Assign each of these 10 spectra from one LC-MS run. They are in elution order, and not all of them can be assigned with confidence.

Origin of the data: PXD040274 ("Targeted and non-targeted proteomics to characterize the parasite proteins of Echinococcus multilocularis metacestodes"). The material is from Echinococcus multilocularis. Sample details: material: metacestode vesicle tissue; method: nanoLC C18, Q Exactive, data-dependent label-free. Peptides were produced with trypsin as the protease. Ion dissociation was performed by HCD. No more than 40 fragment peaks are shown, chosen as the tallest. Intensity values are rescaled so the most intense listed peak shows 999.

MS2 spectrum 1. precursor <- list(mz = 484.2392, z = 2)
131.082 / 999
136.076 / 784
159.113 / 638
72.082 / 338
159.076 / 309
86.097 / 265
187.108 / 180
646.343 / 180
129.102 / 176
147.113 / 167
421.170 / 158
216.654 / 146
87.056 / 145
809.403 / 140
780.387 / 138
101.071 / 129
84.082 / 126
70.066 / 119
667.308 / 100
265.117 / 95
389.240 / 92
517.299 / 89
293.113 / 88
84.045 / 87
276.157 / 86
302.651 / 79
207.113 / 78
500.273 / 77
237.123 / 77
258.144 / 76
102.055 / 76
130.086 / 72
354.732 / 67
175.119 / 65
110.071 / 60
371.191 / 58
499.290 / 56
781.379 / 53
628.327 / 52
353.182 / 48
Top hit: SAYEQLEK - 99%
Chemical formula: C42H66N10O16; Cleavage: one end was not made by the enzyme
Annotation:
m/z 147.11: y1
m/z 276.16: y2
m/z 389.24: y3
m/z 517.30: y4
m/z 646.34: y5
m/z 809.40: y6
m/z 159.08: b2
m/z 129.10: y1-H2O
m/z 130.09: y1-NH3
m/z 258.14: y2-H2O
m/z 499.29: y4-H2O
m/z 500.27: y4-NH3
m/z 628.33: y5-H2O
m/z 131.08: a2
m/z 265.12: internal YE-CO
m/z 293.11: internal YE
m/z 353.18: internal EQL-H2O
m/z 371.19: internal EQL
m/z 421.17: internal YEQ
m/z 84.05: immonium E-H2O
m/z 84.08: immonium K-NH3
m/z 86.10: immonium L/I
m/z 101.07: immonium Q
m/z 102.06: immonium E
m/z 136.08: immonium Y

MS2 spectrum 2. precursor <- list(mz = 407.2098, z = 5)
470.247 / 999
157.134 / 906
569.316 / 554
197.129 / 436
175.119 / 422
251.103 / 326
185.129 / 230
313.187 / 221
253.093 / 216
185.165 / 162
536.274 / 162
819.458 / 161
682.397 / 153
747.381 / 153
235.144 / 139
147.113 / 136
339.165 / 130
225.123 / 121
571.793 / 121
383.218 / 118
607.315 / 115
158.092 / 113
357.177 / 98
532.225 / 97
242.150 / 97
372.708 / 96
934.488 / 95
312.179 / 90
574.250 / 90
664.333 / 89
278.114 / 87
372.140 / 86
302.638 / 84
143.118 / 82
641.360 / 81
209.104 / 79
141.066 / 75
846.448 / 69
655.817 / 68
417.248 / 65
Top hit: AIQLDYNAAHDHLVSAHR with an M+1 precursor - 99%
Chemical formula: C88H135N29O27
Annotation:
m/z 175.12: y1
m/z 312.18: y2
m/z 383.22: y3
m/z 470.25: y4
m/z 569.32: y5
m/z 682.40: y6
m/z 819.46: y7
m/z 934.49: y8
m/z 536.27: y9^2
m/z 571.79: y10^2
m/z 607.32: y11^2
m/z 664.33: y12^2
m/z 185.13: b2
m/z 313.19: b3
m/z 158.09: y1-NH3
m/z 655.82: y12-NH3^2
m/z 157.13: a2
m/z 209.10: internal AH
m/z 242.15: internal IQ
m/z 253.09: internal HD
m/z 278.11: internal YN
m/z 357.18: internal QLD

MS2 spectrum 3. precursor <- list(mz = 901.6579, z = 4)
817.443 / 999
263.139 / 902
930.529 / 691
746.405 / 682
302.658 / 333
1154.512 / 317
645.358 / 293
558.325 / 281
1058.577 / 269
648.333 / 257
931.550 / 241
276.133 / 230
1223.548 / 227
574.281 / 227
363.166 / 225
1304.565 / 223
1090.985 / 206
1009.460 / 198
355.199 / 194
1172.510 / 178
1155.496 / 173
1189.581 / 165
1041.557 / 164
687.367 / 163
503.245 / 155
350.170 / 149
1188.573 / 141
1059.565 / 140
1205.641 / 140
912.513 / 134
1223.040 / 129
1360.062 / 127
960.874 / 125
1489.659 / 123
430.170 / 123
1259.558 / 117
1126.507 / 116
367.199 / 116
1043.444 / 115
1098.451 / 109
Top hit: YVSQFGGGAQYTYYHDEDDSNFQLATSGKEPK with an M+1 precursor - 90%
Chemical formula: C160H224N40O56
Annotation:
m/z 558.33: y5
m/z 645.36: y6
m/z 746.41: y7
m/z 817.44: y8
m/z 930.53: y9
m/z 1058.58: y10
m/z 1205.64: y11
m/z 1009.46: y18^2
m/z 1090.99: y19^2
m/z 1172.51: y20^2
m/z 1223.04: y21^2
m/z 1304.57: y22^2
m/z 1489.66: y27^2
m/z 263.14: b2
m/z 350.17: b3
m/z 1259.56: b12
m/z 355.20: y3-H2O
m/z 912.51: y9-H2O
m/z 1041.56: y10-NH3
m/z 276.13: internal QF
m/z 363.17: internal SQF
m/z 1223.55: y21^2+i

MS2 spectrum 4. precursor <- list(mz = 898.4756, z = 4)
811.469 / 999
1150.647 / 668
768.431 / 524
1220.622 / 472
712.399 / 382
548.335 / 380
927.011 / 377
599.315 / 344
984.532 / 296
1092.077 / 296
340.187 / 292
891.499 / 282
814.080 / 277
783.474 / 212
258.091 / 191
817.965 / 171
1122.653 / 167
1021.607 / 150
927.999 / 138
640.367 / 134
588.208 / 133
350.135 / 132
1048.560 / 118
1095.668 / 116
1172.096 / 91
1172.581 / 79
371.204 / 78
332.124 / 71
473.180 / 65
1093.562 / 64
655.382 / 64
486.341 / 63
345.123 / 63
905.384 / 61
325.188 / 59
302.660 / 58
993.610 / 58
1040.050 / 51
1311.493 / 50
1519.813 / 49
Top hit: RVDLDIVPLEPC[+57.0215]SQDAFVPEVDQRPVELVVR with an M+1 precursor - 99%
Chemical formula: C158H257N43O50S
Annotation:
m/z 486.34: y4
m/z 1095.67: y9
m/z 548.34: y9^2
m/z 655.38: y11^2
m/z 768.43: y13^2
m/z 817.97: y14^2
m/z 891.50: y15^2
m/z 927.01: y16^2
m/z 984.53: y17^2
m/z 1048.56: y18^2
m/z 1092.08: y19^2
m/z 1172.10: y20^2
m/z 1220.62: y21^2
m/z 814.08: y21^3
m/z 371.20: b3
m/z 599.32: b5
m/z 712.40: b6
m/z 811.47: b7
m/z 1021.61: b9
m/z 1150.65: b10
m/z 1040.05: y18-NH3^2
m/z 783.47: a7
m/z 993.61: a9
m/z 1122.65: a10
m/z 258.09: internal PC[+57.0215]
m/z 340.19: internal PLE
m/z 345.12: internal PC[+57.0215]S
m/z 473.18: internal PC[+57.0215]SQ
m/z 588.21: internal PC[+57.0215]SQD

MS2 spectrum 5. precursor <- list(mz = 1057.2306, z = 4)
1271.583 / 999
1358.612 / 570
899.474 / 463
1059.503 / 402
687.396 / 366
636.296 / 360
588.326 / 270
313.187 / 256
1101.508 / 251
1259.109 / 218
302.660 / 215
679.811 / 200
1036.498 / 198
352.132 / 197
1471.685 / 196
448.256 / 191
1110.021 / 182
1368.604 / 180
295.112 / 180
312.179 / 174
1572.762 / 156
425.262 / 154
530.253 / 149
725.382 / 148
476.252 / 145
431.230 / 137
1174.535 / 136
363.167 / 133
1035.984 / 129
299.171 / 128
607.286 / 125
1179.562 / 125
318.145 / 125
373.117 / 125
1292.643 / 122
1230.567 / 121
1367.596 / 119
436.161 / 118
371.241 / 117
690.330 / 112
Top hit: AGALYMTIDKDLSGC[+57.0215]MYC[+57.0215]FQQAQTLSPDC[+57.0215]PDVYLHR with an M+1 precursor - 85%
Chemical formula: C182H278N48O58S5
Annotation:
m/z 312.18: y2
m/z 425.26: y3
m/z 588.33: y4
m/z 687.40: y5
m/z 899.47: y7
m/z 1059.50: y8
m/z 530.25: y8^2
m/z 1174.54: y9
m/z 1271.58: y10
m/z 636.30: y10^2
m/z 1358.61: y11
m/z 679.81: y11^2
m/z 1471.69: y12
m/z 1572.76: y13
m/z 313.19: b4
m/z 476.25: b5
m/z 607.29: b6
m/z 1179.56: b11
m/z 1292.64: b12
m/z 690.33: b7-H2O
m/z 1368.60: b24-H2O^2
m/z 448.26: a5
m/z 295.11: internal YM
m/z 373.12: internal PDC[+57.0215]

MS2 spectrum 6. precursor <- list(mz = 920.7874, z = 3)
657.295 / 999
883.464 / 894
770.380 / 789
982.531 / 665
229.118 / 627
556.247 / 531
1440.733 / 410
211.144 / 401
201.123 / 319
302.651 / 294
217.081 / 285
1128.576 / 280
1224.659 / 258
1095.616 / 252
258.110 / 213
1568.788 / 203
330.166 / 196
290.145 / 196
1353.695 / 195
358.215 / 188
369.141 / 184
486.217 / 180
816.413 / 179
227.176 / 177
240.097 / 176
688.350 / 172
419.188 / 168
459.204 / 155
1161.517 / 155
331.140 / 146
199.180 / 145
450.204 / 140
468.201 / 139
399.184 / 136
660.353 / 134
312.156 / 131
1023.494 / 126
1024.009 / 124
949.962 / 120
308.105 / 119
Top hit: LDTSSPLFC[+57.0215]GLQSEEIVLLTHEDR with an M+1 precursor - 99%
Chemical formula: C119H191N31O42S
Annotation:
m/z 290.15: y2
m/z 419.19: y3
m/z 556.25: y4
m/z 657.30: y5
m/z 770.38: y6
m/z 883.46: y7
m/z 982.53: y8
m/z 1095.62: y9
m/z 1224.66: y10
m/z 1353.70: y11
m/z 1440.73: y12
m/z 1568.79: y13
m/z 949.96: y16^2
m/z 1023.49: y17^2
m/z 1128.58: y19^2
m/z 229.12: b2
m/z 330.17: b3
m/z 312.16: b3-H2O
m/z 399.18: b4-H2O
m/z 486.22: b5-H2O
m/z 201.12: a2
m/z 199.18: internal LL-CO
m/z 211.14: internal PL
m/z 217.08: internal DT
m/z 227.18: internal LL
m/z 308.11: internal FC[+57.0215]
m/z 331.14: internal C[+57.0215]GL
m/z 358.22: internal PLF
m/z 459.20: internal C[+57.0215]GLQ
m/z 688.35: internal PLFC[+57.0215]GL

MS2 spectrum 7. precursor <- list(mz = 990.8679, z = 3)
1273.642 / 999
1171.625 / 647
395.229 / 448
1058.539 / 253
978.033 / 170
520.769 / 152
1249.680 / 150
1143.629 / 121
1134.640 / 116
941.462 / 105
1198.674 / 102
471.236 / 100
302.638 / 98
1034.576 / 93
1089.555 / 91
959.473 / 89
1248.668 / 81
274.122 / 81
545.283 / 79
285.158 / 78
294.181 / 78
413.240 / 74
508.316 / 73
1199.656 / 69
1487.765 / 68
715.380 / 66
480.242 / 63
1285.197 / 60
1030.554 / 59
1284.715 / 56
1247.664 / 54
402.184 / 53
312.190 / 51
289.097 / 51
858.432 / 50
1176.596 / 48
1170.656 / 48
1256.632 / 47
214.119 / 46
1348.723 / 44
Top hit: RLC[+57.0215]QATGATVLPTLTIPSPEELGFIER with an M+1 precursor - 90%
Chemical formula: C131H217N35O41S
Annotation:
m/z 1089.56: y9
m/z 545.28: y9^2
m/z 1176.60: y10
m/z 1273.64: y11
m/z 1487.77: y13
m/z 858.43: b8
m/z 959.47: b9
m/z 480.24: b9^2
m/z 1058.54: b10
m/z 1171.63: b11
m/z 1256.63: y11-NH3
m/z 941.46: b9-H2O
m/z 471.24: b9-H2O^2
m/z 520.77: b10-H2O^2
m/z 1143.63: a11
m/z 274.12: internal LC[+57.0215]
m/z 289.10: internal C[+57.0215]Q
m/z 294.18: internal LPT-H2O
m/z 312.19: internal LPT
m/z 395.23: internal IPSP
m/z 402.18: internal LC[+57.0215]Q
m/z 413.24: internal PTLT

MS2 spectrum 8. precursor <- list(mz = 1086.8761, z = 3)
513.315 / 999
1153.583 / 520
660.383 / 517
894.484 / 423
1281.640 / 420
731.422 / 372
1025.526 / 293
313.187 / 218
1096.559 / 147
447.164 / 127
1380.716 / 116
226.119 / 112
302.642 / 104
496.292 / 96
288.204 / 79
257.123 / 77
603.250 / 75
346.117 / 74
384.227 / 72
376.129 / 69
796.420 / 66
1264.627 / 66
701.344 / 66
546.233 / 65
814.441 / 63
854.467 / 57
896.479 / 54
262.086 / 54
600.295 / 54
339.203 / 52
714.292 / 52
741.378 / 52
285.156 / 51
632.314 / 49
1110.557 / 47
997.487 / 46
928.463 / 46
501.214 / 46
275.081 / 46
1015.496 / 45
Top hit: AQLATDTLNSLEGVTC[+57.0215]NAVQGAM[+15.9949]YAFPQIR with an M+3 precursor - 80%; else AQLATDTLNSLEGVTC[+57.0215]N[+0.9840]AVQGAM[+15.9949]YAFPQIR with an M+2 precursor - 5%
Annotation (first sequence):
m/z 288.20: y2
m/z 513.32: y4
m/z 660.38: y5
m/z 731.42: y6
m/z 894.48: y7
m/z 313.19: b3
m/z 384.23: b4
m/z 600.30: b6
m/z 701.34: b7
m/z 814.44: b8
m/z 928.46: b9
m/z 1015.50: b10
m/z 496.29: y4-NH3
m/z 796.42: b8-H2O
m/z 997.49: b10-H2O
m/z 1110.56: b11-H2O
m/z 226.12: internal PQ
m/z 257.12: internal QGA
m/z 262.09: internal TC[+57.0215]
m/z 275.08: internal C[+57.0215]N
m/z 285.16: internal NAV
m/z 339.20: internal PQI
m/z 346.12: internal C[+57.0215]NA
m/z 376.13: internal TC[+57.0215]N
m/z 447.16: internal TC[+57.0215]NA

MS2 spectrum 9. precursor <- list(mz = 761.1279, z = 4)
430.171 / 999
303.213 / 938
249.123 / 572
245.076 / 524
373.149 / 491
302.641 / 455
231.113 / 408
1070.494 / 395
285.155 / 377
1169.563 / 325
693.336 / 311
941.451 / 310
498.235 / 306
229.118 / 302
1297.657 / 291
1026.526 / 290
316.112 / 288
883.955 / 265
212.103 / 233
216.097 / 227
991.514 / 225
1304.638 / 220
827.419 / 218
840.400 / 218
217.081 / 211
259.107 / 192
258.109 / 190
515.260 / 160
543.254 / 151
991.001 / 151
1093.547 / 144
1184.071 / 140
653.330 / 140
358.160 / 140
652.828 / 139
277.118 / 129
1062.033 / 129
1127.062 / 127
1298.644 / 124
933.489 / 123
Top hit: EFNGLIDEAADVLQEVKVETFGSMDKR with an M+1 precursor - 99%
Chemical formula: C132H210N34O46S
Annotation:
m/z 303.21: y2
m/z 693.34: y6
m/z 840.40: y7
m/z 941.45: y8
m/z 1070.49: y9
m/z 1169.56: y10
m/z 1297.66: y11
m/z 827.42: y14^2
m/z 883.96: y15^2
m/z 933.49: y16^2
m/z 991.00: y17^2
m/z 1026.53: y18^2
m/z 1062.03: y19^2
m/z 1184.07: y21^2
m/z 277.12: b2
m/z 259.11: b2-H2O
m/z 373.15: b3-H2O
m/z 430.17: b4-H2O
m/z 543.25: b5-H2O
m/z 249.12: a2
m/z 217.08: internal DE-CO
m/z 229.12: internal ID
m/z 245.08: internal DE
m/z 258.11: internal QE
m/z 285.16: internal NGL
m/z 316.11: internal DEA
m/z 358.16: internal IDE

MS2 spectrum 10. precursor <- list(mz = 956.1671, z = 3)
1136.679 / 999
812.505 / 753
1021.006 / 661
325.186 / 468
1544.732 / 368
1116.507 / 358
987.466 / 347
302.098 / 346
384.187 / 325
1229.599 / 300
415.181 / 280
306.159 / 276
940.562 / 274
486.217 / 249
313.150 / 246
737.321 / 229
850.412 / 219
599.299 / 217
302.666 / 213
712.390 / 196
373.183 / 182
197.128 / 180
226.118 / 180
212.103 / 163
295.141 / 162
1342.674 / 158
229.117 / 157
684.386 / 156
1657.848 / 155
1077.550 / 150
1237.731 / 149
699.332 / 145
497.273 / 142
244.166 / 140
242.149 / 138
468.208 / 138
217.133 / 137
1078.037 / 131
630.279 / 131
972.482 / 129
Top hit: IDEGLALLPNTAISDIIEHINMETSR with an M+1 precursor - 90%
Chemical formula: C123H205N33O43S
Annotation:
m/z 737.32: y6
m/z 850.41: y7
m/z 987.47: y8
m/z 1116.51: y9
m/z 1229.60: y10
m/z 1342.67: y11
m/z 1544.73: y13
m/z 1657.85: y14
m/z 972.48: y17^2
m/z 1021.01: y18^2
m/z 1077.55: y19^2
m/z 229.12: b2
m/z 415.18: b4
m/z 599.30: b6
m/z 712.39: b7
m/z 684.39: a7
m/z 242.15: internal GLA
m/z 295.14: internal PNT-H2O
m/z 302.10: internal DEG
m/z 313.15: internal PNT
m/z 325.19: internal LPN
m/z 384.19: internal PNTA
m/z 497.27: internal PNTAI